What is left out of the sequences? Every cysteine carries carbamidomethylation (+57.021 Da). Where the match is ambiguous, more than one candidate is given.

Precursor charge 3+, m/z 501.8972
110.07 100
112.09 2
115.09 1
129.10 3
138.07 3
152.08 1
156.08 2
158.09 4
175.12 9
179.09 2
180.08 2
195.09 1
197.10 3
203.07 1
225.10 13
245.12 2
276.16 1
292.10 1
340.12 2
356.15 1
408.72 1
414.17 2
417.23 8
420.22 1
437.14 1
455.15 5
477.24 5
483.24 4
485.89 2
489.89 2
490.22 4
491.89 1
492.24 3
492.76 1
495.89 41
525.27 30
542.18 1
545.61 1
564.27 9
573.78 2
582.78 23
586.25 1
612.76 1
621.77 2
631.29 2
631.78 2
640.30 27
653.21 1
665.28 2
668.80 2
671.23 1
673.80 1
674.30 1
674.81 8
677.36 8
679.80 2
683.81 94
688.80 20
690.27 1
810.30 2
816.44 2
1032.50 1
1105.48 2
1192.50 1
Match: HSDDSERLSGSASR, firm, 99%
Modified residues: none
Calculated mass: 1502.6710 Da
Mass error: -0.8 ppm
Backbone bonds with an ion: 13 of 13
Protein: Filaggrin (FLG, P20930)
Organism: Homo sapiens
Observed mass: 1502.670 Da
Order taken from the database: none
Annotated peaks:
110.07 100 immonium H
112.09 2 immonium R-NH3
115.09 1 none
129.10 3 none
138.07 3 none
152.08 1 none
156.08 2 none
158.09 4 y1-NH3
175.12 9 y1
179.09 2 none
180.08 2 none
195.09 1 none
197.10 3 a2
203.07 1 SD internal
225.10 13 b2
245.12 2 y2-NH3
276.16 1 none
292.10 1 none
340.12 2 b3
356.15 1 none
408.72 1 y8-NH3(2+)
414.17 2 b7(2+)
417.23 8 y8(2+)
420.22 1 y4
437.14 1 b4-H2O
455.15 5 b4
477.24 5 y5
483.24 4 none
485.89 2 none
489.89 2 none
490.22 4 none
491.89 1 none
492.24 3 none
492.76 1 none
495.89 41 p-H2O(3+)
525.27 30 y10(2+)
542.18 1 b5
545.61 1 none
564.27 9 y6
573.78 2 y11-H2O(2+)
582.78 23 y11(2+)
586.25 1 b11(2+)
612.76 1 b12-H2O(2+)
621.77 2 b12(2+)
631.29 2 y12-H2O(2+)
631.78 2 y12-NH3(2+)
640.30 27 y12(2+)
653.21 1 b6-H2O
665.28 2 b13(2+)
668.80 2 none
671.23 1 b6
673.80 1 none
674.30 1 none
674.81 8 y13-H2O(2+)
677.36 8 y7
679.80 2 none
683.81 94 y13(2+)
688.80 20 none
690.27 1 none
810.30 2 b7-NH3
816.44 2 y8-NH3
1032.50 1 y10-NH3
1105.48 2 none
1192.50 1 none

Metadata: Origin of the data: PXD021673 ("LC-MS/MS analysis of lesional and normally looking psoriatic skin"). Species: Homo sapiens. Sample conditions: material: healthy skin; clinical group: healthy volunteer. The digesting enzyme was trypsin. Acquisition details: instrument Q Exactive, fragmentation HCD.